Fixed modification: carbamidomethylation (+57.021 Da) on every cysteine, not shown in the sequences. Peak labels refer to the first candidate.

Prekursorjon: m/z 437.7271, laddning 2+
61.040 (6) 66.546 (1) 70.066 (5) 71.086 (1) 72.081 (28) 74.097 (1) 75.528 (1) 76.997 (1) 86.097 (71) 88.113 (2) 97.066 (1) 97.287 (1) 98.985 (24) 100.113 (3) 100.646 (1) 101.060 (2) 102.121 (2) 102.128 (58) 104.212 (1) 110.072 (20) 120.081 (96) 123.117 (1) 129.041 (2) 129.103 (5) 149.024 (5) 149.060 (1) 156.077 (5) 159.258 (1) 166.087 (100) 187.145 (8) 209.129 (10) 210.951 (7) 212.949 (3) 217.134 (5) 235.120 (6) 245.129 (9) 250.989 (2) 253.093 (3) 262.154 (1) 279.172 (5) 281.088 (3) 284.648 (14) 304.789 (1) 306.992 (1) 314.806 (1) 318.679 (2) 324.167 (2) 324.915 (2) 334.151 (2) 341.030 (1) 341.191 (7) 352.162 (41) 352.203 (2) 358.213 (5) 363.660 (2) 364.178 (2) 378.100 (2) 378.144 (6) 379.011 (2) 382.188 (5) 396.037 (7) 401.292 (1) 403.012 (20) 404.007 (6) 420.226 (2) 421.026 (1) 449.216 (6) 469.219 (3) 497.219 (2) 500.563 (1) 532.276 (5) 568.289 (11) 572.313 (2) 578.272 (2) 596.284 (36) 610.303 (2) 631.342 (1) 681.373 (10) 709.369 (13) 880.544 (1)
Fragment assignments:
y1 +F 166.087
y2 +L 279.172
b3 +VDH 352.162
b4 +P 449.216
b5 +F 596.284
b6 +L 709.369
b3-H2O 334.151
b5-H2O 578.272
a3 324.167
a5 568.289
a6 681.373
int(PF-CO) 217.134
int(HP) 235.120
int(PF) 245.129
int(DH) 253.093
int(PFL) 358.213
int(HPF) 382.188
int(DHPF) 497.219
imm P 70.066
imm V 72.081
imm L/I 86.097
imm H 110.072
imm F 120.081
Top hit: VDHPFLF
Conf.: favoured
Alternative assignments: VDHPFIF (outside chance)
Precursor neutral mass: 873.440 Da

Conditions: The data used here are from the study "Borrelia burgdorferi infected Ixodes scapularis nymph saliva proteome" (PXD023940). Recorded for this sample: organism: Ixodes scapularis; material: saliva. Cleavage enzyme: trypsin. Run on Q Exactive.